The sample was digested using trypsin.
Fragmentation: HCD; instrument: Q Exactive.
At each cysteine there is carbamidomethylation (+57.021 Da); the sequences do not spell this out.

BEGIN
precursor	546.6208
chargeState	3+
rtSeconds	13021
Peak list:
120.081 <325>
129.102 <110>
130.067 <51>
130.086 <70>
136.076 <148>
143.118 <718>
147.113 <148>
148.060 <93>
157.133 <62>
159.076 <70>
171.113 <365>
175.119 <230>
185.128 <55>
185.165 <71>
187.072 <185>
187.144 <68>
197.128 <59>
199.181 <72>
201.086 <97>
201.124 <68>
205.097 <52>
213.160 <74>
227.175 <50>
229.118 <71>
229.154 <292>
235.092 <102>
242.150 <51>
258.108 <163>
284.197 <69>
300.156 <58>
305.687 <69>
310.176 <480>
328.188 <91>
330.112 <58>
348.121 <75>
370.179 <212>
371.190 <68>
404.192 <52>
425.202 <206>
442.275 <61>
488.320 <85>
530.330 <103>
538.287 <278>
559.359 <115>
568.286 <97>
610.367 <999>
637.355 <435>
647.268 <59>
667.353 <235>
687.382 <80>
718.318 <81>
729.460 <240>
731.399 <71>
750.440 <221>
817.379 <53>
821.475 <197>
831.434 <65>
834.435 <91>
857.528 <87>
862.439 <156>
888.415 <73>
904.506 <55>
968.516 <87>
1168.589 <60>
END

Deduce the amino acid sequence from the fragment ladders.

With a charge of 3+, the precursor at m/z 546.6208 amounts to 1636.841 Da as a neutral molecule.

Series: y; read from: C-terminus; start: water plus a proton (19.018):
y1 147.113: +128.095 = K
y2 310.176: +163.063 = Y
y3 425.202: +115.026 = D
y4 538.287: +113.085 = L/I
y5 637.355: +99.068 = V
y6 750.440: +113.085 = L/I
y7 821.475: +71.035 = A
y8 968.516: +147.041 = M(+15.99)
y10 1168.589: +200.073 = possibly A + E (order not shown)
From the last y ion up to MH+: 469.26 = an unread stretch

b ladder (N-terminus first), start = proton (1.007):
b2 171.113: +170.106 = possibly A + V, or G + L/I (order not shown)
b3 284.197: +113.084 = L/I
b ion 817.379: +533.182 = an unread stretch
b ion 888.415: +71.036 = A

Between the cleavages of b 284.197 and y 1168.589, by the precursor mass: 186.07 = possibly W, or A + D, or E + G (order not shown)

Sequence with mass gaps: [gap 170.106]L[gap 186.07][gap 200.073]M(ox)ALVLDYK. L is written for L/I.

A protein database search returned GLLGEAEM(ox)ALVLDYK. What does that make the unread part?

GL weighs 170.106, for the gap of 170.106.
GE weighs 186.064, for the gap of 186.07.
AE weighs 200.080, for the gap of 200.073.
Whole peptide: calculated 1636.838 Da, measured 1636.841.

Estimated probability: 0.99
Assigned peaks: 129.102: y(1)-18, 130.086: y(1)-17, 136.076: imm(Y), 143.118: a(2), 147.113: y(1), 171.113: b(2), 258.108: int. GEA, 284.197: b(3), 300.156: int. LGE, 310.176: y(2), 328.188: int. VLD, 330.112: int. AEM(ox)-18, 348.121: int. AEM(ox), 371.190: int. LGEA, 425.202: y(3), 538.287: y(4), 637.355: y(5), 750.440: y(6), 817.379: b(8), 821.475: y(7), 888.415: b(9), 968.516: y(8), 1168.589: y(10)